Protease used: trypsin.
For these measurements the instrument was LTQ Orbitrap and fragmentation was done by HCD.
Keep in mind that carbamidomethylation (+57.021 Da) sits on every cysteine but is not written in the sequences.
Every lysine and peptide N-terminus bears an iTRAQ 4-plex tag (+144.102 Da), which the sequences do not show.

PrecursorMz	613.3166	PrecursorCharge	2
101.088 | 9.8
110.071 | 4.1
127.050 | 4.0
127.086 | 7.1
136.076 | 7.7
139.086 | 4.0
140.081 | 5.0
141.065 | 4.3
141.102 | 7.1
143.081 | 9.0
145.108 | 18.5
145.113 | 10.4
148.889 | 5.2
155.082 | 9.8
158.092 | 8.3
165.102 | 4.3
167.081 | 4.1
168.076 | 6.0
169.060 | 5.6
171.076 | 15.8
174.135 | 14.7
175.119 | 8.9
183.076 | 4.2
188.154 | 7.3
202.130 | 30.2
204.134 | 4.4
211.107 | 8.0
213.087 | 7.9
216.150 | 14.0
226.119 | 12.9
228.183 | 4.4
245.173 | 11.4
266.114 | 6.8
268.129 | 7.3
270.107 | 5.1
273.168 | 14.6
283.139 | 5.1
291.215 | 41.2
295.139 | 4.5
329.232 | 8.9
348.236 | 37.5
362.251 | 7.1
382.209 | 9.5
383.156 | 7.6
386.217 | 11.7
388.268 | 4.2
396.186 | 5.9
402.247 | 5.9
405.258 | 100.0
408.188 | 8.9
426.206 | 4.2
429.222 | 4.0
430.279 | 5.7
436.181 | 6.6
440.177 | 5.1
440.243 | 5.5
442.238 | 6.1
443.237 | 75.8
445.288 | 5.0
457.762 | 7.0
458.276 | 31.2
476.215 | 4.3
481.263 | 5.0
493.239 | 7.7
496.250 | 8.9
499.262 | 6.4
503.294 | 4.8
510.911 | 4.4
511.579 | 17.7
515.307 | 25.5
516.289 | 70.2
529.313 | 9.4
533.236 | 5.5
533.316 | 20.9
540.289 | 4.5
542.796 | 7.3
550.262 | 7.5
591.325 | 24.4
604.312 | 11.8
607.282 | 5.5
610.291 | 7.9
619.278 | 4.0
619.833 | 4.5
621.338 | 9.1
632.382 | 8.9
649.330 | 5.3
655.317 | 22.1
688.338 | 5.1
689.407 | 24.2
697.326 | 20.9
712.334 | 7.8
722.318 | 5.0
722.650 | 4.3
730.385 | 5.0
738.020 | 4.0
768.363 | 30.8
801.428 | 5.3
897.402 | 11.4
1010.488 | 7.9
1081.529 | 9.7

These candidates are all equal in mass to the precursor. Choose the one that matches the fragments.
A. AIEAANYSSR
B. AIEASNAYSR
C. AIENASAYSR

B. The b and y ion matches total 9 for A, 13 for B and 10 for C.

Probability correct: 0.99
Explained peaks: imm Y at 136.076 | cleaved tag at 145.108 | y1-NH3 at 158.092 | y1 at 175.119 | a1 at 188.154 | b1 at 216.150 | b2 at 329.232 | y3-NH3 at 408.188 | a3 at 430.279 | b3 at 458.276 | y4 at 496.250 | b4 at 529.313 | precursor-H2O 2+ at 604.312 | y5 at 610.291 | y6 at 697.326 | b6 at 730.385 | y7 at 768.363 | b7 at 801.428 | y8 at 897.402 | y9 at 1010.488